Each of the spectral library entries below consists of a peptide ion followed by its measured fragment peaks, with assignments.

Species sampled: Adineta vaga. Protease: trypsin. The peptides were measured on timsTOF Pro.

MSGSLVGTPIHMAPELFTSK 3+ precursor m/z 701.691
<pre>
(245.14 12.0%);
(277.10 12.0%);
(301.17 12.2%);
(327.17 20.6%);
(336.19 17.1%);
(362.21 13.5%);
(404.65 18.0%);
(431.64 18.8%);
(439.21 16.1%);
(448.23 19.8%);
(476.23 21.0%);
(482.26 40.1%) "y4";
(492.67 13.9%);
(503.23 12.6%);
(533.77 19.3%);
(548.29 14.7%);
(553.31 12.7%);
(581.79 18.9%);
(598.79 13.5%);
(615.66 12.9%);
(616.78 13.8%);
(635.30 19.2%);
(638.32 15.8%);
(641.34 12.6%);
(659.36 13.0%);
(664.32 13.5%);
(668.40 13.1%);
(670.25 19.8%);
(678.96 19.9%);
(685.86 54.2%) "y12++";
(690.03 16.5%);
(690.97 17.1%);
(692.32 17.9%);
(695.68 44.5%) "prec-H2O+++";
(696.97 16.4%);
(697.06 13.4%);
(703.37 35.6%);
(709.36 19.6%);
(726.30 14.6%);
(736.38 33.8%) "y13++";
(755.89 24.1%) "y14-H2O++";
(764.90 62.9%) "y14++";
(765.40 87.5%) "y14++ 13C";
(804.37 12.9%);
(808.32 14.2%);
(814.43 61.0%) "y15++";
(814.45 14.3%);
(814.93 100.0%) "y15++ 13C";
(815.45 17.6%);
(821.44 29.5%) "y7";
(850.44 12.2%);
(850.47 19.3%);
(862.47 12.7%) "y16-NH3++";
(870.97 16.8%) "y16++";
(871.47 49.8%);
(893.36 17.3%);
(897.87 12.5%);
(904.47 14.5%);
(943.00 34.4%) "y18++";
(982.99 14.6%);
(987.01 36.5%);
(1003.97 13.5%);
(1023.52 15.4%) "y9";
(1160.57 19.3%) "y10"
</pre>
Conf.: very strong, 99%